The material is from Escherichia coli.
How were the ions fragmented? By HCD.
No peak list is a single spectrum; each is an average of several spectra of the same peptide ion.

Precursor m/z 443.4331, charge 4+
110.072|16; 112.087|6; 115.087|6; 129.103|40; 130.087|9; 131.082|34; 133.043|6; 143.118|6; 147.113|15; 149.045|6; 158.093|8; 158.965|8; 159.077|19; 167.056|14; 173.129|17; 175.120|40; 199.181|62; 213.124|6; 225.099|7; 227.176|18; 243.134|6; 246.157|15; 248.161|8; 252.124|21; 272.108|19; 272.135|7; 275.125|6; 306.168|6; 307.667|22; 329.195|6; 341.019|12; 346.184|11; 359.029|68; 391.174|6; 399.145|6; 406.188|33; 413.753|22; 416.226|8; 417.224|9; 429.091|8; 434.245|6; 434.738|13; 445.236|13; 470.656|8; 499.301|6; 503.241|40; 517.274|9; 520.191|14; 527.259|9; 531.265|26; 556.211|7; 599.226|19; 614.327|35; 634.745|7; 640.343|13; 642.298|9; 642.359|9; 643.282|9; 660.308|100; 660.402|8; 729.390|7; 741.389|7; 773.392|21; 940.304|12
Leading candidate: SAVTC(cam)HHC(cam)EDAPC(cam)AR (high)
PTMs: carbamidomethylation on C5, carbamidomethylation on C8 and carbamidomethylation on C13; Calculated monoisotopic mass: 1769.7032 Da; Share of listed intensity explained: 26%; Bond coverage: 6 of 14; Source protein: Putative oxidoreductase AegA (aegA, P37127); Location: 52-66; Protein's organism: Escherichia coli
Labelled peaks: 503.241: y4; 175.120: y1; 131.082: a2; 406.188: y3; 252.124: y4^2; 159.077: b2; 599.226: b10^2; 110.072: imm H; 246.157: y2; 158.093: y1-NH3; 634.745: b11^2; 112.087: imm R-NH3; 399.145: int. TC(cam)H; 133.043: imm C(cam)